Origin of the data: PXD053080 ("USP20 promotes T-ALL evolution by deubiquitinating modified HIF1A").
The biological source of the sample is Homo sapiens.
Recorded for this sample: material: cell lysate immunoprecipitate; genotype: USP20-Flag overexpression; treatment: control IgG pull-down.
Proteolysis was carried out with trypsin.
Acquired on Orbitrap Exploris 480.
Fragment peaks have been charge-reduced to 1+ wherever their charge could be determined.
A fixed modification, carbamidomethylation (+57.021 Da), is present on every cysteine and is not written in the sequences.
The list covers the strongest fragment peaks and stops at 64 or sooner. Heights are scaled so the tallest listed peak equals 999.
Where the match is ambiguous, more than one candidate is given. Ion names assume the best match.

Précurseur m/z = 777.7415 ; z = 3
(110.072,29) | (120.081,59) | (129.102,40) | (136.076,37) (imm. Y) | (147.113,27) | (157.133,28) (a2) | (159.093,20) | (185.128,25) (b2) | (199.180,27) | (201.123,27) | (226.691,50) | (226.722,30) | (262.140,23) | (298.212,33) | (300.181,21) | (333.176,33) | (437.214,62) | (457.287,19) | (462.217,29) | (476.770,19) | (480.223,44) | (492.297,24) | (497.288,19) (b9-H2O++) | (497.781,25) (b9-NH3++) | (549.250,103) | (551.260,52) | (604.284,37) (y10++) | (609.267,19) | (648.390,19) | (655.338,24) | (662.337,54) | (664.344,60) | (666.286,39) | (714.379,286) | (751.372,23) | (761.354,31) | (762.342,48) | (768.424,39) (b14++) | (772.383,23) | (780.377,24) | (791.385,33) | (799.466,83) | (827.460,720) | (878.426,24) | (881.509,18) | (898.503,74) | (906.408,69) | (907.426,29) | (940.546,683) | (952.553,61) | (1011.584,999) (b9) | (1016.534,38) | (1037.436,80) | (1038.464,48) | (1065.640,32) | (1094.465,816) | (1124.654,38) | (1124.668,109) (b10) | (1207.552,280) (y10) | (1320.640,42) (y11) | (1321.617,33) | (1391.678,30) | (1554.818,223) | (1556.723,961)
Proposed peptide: ALQVGCLLRLEPNAQAQMYR - 0.50